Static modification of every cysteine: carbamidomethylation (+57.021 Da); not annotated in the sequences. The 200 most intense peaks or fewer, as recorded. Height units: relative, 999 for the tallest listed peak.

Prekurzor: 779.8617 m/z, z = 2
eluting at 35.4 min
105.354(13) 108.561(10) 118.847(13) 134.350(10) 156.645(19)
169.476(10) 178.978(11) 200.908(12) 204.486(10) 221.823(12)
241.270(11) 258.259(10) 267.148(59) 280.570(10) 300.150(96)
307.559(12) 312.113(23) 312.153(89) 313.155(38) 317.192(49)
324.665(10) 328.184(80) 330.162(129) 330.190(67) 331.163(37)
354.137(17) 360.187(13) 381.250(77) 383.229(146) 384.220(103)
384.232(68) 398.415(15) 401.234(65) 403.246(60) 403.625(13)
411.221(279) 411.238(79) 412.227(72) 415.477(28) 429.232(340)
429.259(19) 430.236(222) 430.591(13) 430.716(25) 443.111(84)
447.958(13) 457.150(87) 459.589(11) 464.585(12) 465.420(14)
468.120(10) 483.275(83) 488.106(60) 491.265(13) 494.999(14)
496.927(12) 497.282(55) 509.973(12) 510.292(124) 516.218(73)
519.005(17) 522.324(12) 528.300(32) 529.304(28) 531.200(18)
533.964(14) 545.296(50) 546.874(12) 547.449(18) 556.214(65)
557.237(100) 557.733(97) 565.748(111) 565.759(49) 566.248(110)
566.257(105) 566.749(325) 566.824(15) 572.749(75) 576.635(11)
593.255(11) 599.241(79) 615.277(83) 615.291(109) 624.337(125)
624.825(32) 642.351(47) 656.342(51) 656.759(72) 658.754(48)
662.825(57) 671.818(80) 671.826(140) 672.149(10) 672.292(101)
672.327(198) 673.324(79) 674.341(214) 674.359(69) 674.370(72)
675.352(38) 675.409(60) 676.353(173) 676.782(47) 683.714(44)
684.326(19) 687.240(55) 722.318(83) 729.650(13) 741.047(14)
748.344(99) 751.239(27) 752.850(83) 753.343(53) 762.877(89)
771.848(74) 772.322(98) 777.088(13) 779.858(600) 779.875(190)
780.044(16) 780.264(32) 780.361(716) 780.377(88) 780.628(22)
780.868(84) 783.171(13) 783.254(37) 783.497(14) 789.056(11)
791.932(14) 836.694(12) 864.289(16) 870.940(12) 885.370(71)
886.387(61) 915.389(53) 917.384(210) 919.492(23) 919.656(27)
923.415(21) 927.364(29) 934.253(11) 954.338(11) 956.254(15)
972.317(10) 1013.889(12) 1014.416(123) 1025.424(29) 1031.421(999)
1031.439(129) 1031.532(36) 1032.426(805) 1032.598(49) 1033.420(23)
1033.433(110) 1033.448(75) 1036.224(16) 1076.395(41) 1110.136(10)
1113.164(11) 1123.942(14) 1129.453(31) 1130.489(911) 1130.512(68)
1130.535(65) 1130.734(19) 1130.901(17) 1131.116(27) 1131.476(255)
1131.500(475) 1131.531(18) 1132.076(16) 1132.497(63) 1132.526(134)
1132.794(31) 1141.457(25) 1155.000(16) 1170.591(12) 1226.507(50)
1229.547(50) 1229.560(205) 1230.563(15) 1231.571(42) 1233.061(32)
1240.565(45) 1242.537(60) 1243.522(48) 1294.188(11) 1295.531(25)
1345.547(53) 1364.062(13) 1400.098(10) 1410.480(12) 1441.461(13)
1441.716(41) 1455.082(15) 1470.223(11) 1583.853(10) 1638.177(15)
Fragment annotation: 317.19 y3 +AAR; 545.30 y5 +DL; 674.34 y6 +E; 917.38 y7 +Y(+79.97); 1031.42 y8 +N; 516.22 y8²⁺; 1130.49 y9 +V; 565.75 y9²⁺; 1229.56 y10 +V; 615.28 y10²⁺; 671.83 y11²⁺ +L; 330.16 b3 +ESL; 429.23 b4 +V; 528.30 b5 +V; 642.35 b6 +N; 885.37 b7 +Y(+79.97); 1014.42 b8 +E; 1129.45 b9 +D; 1242.54 b10 +L; 656.34 y6-H2O; 557.24 y9-NH3²⁺; 662.83 y11-H2O²⁺; 312.15 b3-H2O; 411.22 b4-H2O; 510.29 b5-H2O; 624.34 b6-H2O; 1295.53 b11-H2O; 779.86 p²⁺; 457.15 internal VNY(+79.97); 488.11 internal Y(+79.97)ED; 556.21 internal VVNY(+79.97); 313.16 b3-H2O isotope; 331.16 b3 isotope; 412.23 b4-H2O isotope; 557.73 y9-NH3²⁺ isotope; 566.25 y9²⁺ isotope; 672.33 y11²⁺ isotope; 1032.43 y8 isotope; 1033.42 y8 2nd isotope; 1033.43 y8 2nd isotope; 1230.56 y10 isotope
Top candidate: ESLVVNY(+79.97)EDLAAR
ID confidence: firm, 99%
Other possibilities: none in contention
Chemical formula: C64H104N17O26P
Calculated mass: 1557.7076 Da
Error: +0.8 ppm
Cleavages seen: 9 of 12
Species: Homo sapiens
Residues the ladder does not order: E1-S2, A11-R13

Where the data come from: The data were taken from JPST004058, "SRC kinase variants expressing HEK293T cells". Species: Homo sapiens. Peptides were produced with trypsin as the protease.